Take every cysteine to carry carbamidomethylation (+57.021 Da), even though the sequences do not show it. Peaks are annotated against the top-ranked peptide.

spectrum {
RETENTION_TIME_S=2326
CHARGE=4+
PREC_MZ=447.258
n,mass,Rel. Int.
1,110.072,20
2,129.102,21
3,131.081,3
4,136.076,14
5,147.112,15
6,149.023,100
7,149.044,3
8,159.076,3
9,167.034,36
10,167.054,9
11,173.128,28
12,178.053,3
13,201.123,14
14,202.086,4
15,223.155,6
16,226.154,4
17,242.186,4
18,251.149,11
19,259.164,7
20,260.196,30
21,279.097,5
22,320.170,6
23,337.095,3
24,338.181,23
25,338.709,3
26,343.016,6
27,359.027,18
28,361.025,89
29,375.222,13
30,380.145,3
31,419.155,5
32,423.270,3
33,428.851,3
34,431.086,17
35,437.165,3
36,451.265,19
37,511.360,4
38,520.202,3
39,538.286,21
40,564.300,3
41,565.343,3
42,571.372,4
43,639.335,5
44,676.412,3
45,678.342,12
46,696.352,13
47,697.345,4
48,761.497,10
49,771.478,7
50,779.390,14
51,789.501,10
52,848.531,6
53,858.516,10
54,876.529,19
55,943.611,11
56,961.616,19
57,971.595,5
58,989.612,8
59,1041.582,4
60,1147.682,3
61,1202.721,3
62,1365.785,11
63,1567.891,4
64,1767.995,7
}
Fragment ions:
ion	m/z
y1 +K	147.112
y2 +L	260.196
y3 +D	375.222
y4 +Y	538.286
y5 +T	639.335
y5 2+	320.170
y6 +G	696.352
b2 +SL	201.123
b3 +H	338.181
b4 +L	451.265
b6 +PK	676.412
b6 2+	338.709
b7 +L	789.501
b8 +S	876.529
b9 +I	989.612
b11 +TG	1147.682
y1-H2O	129.102
y2-H2O	242.186
y6-H2O	678.342
y7-H2O	779.390
y14-H2O	1567.891
b7-H2O	771.478
b8-H2O	858.516
b9-H2O	971.595
b11-H2O 2+	565.343
a2	173.128
a4	423.270
a7	761.497
a8	848.531
a9	961.616
int TG-CO	131.081
int TG	159.076
int LH-CO	223.155
int PK	226.154
int LH	251.149
int YD	279.097
int TYD	380.145
int GTYD	437.165
Imm-H	110.072
Imm-Y	136.076
Best hit: SLHLPKLSITGTYDLK (99%)
Chemical formula: C82H136N20O24
Calculated mass: 1785.0036 Da
Share of listed intensity explained: 54%
From protein: Alpha-1-antitrypsin (SERPINA1, P01009)
Location: 309-324
Organism: Homo sapiens
Measured neutral mass: 1785.003 Da
Order taken from the database: S1-L2, P5-K6

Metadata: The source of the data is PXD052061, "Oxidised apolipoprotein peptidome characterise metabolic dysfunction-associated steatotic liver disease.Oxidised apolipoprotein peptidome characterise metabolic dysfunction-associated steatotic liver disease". Taxonomy: Homo sapiens. Undigested sample; no protease applied. MS/MS acquired on Q Exactive.